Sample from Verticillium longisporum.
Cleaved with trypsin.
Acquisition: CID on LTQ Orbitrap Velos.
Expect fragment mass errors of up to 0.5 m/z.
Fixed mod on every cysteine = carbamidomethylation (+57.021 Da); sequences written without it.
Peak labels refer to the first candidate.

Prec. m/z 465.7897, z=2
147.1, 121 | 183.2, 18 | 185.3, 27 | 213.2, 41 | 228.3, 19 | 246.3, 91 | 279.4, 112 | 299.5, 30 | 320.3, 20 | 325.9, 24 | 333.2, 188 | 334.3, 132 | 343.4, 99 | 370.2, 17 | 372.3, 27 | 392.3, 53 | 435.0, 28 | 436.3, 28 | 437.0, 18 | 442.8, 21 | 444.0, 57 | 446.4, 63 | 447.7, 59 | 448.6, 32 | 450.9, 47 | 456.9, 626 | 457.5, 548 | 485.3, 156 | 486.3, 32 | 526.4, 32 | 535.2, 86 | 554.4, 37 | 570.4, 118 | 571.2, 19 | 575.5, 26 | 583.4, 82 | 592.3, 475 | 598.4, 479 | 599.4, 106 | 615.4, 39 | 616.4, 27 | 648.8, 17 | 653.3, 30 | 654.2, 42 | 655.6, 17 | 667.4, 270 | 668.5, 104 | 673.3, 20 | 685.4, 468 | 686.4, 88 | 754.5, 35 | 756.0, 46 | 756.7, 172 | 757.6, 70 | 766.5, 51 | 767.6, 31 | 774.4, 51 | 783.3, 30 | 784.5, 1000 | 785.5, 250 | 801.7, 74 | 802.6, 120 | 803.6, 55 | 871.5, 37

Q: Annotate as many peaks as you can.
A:
* 147.1 = y(1)
* 246.3 = y(2)
* 333.2 = y(3)
* 446.4 = y(4)
* 774.4 = y(7)
* 372.3 = b(3)
* 485.3 = b(4)
* 598.4 = b(5)
* 685.4 = b(6)
* 343.4 = b(6)²⁺
* 784.5 = b(7)
* 667.4 = b(6)-H2O
* 766.5 = b(7)-H2O
* 570.4 = a(5)
* 456.9 = prec-H2O²⁺
* 486.3 = b(4) iso1
* 599.4 = b(5) iso1
* 668.5 = b(6)-H2O iso1
* 686.4 = b(6) iso1
* 767.6 = b(7)-H2O iso1
* 785.5 = b(7) iso1

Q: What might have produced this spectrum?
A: RTNIISVK (high, 99%)

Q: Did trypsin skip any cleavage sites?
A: The count is 1, after R1.